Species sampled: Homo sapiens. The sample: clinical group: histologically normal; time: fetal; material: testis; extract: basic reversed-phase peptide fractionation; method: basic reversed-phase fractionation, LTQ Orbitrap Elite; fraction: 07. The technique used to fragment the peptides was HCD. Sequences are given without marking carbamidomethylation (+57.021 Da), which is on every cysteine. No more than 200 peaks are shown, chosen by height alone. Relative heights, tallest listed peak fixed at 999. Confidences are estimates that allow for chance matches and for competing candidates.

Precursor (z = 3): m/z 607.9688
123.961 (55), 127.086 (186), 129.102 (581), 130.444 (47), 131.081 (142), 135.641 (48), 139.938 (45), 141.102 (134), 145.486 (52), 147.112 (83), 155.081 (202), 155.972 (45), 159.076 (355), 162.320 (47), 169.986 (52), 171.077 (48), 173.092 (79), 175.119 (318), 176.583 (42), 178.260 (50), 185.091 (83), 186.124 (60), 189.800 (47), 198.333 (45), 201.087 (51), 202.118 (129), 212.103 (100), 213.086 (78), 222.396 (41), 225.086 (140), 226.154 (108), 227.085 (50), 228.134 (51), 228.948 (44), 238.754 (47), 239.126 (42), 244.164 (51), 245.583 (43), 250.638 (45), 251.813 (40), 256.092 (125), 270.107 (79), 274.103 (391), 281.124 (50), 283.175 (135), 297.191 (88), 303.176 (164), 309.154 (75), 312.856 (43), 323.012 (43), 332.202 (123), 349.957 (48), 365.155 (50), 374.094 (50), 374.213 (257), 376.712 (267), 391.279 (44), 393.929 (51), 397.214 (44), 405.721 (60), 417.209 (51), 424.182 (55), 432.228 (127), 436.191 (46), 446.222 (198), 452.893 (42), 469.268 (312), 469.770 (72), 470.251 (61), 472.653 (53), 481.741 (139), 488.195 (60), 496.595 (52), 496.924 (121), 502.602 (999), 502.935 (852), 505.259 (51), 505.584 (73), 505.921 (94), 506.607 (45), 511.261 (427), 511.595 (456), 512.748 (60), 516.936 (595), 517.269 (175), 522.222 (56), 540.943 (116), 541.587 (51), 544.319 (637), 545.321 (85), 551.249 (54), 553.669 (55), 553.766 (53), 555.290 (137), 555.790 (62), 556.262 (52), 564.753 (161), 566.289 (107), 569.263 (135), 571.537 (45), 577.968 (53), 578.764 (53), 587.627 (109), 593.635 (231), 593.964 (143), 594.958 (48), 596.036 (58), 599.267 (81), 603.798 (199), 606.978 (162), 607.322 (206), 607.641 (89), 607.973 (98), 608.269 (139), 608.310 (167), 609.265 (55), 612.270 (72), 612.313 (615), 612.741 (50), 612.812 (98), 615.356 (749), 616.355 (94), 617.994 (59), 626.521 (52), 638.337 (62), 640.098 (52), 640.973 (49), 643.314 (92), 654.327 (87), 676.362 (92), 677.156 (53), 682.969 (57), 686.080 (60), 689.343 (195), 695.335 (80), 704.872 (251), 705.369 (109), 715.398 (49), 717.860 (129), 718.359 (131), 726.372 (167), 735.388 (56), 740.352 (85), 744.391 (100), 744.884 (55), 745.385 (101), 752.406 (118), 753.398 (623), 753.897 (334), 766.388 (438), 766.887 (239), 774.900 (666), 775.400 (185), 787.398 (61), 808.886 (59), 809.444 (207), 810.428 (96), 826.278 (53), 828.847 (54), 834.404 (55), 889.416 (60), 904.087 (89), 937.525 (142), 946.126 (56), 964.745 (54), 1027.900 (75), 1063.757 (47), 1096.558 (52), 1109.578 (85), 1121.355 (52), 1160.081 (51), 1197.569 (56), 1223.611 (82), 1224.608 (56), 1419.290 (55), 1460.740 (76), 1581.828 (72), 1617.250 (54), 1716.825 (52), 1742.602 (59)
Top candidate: (+43.01)-TGDPGKNGDKGHAGLAGAR
Assignment confidence: 70%
Competing matches: TGDPGK(+43.01)NGDKGHAGLAGAR - 25%
These differ only in where the modification sits.
From protein: Collagen alpha-2(I) chain (COL1A2, P08123) | Location: 501-519 | Neutral mass: 1820.885 Da
Assigned peaks (top candidate):
y1: 175.12
int. GDP: 270.11
int. PGK: 283.18
y3: 303.18
y4: 374.21
y8^2: 376.71
y10^2: 469.27
y10^2 isotope: 469.77
y16^3: 502.60
y16^3 isotope: 502.94
y17^3: 540.94
y6: 544.32
y6 isotope: 545.32
y12^2: 555.29
y12^2 isotope: 555.79
int. PGKNGD: 569.26
y13-NH3^2: 603.80
y13^2: 612.31
y13^2 isotope: 612.81
y7: 615.36
y7 isotope: 616.36
y14^2: 676.36
y15^2: 704.87
y15^2 isotope: 705.37
y8-NH3: 735.39
y16-H2O^2: 744.39
y16-NH3^2: 744.88
y8: 752.41
y16^2: 753.40
y16^2 isotope: 753.90
y10: 937.53
y12: 1109.58
y13: 1223.61
y13 isotope: 1224.61